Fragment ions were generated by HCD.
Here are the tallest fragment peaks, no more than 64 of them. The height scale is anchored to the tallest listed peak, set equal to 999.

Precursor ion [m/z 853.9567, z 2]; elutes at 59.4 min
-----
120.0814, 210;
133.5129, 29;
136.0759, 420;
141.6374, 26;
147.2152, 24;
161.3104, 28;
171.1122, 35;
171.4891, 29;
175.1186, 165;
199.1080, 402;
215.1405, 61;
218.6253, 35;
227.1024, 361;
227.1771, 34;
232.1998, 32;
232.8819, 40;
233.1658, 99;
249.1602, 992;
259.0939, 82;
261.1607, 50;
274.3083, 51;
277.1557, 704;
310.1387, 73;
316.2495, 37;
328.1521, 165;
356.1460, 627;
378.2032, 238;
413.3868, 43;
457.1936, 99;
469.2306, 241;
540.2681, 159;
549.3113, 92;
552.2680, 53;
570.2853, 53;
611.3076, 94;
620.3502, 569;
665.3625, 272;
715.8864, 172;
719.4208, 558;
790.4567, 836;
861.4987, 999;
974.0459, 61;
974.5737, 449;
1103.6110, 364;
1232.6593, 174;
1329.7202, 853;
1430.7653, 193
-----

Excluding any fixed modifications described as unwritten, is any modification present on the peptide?
None.

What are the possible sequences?
YITPEELAAVANFIR
Confidence in the match: 0.99

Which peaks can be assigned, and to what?
mz,ion
120.0814,imm. F
136.0759,imm. Y
171.1122,int(AV)
175.1186,y_1
199.1080,int(TP)
215.1405,int(IT)
227.1024,int(PE)
233.1658,int(FI-CO)
249.1602,a_2
259.0939,int(EE)
261.1607,int(FI)
277.1557,b_2
310.1387,int(TPE-H2O)
328.1521,int(TPE)
356.1460,int(PEE)
378.2032,b_3
457.1936,int(TPEE)
469.2306,int(PEEL)
540.2681,int(PEELA)
549.3113,y_4
611.3076,int(PEELAA)
620.3502,y_5
665.3625,y_12++
715.8864,y_13++
719.4208,y_6
790.4567,y_7
861.4987,y_8
974.5737,y_9
1103.6110,y_10
1232.6593,y_11
1329.7202,y_12
1430.7653,y_13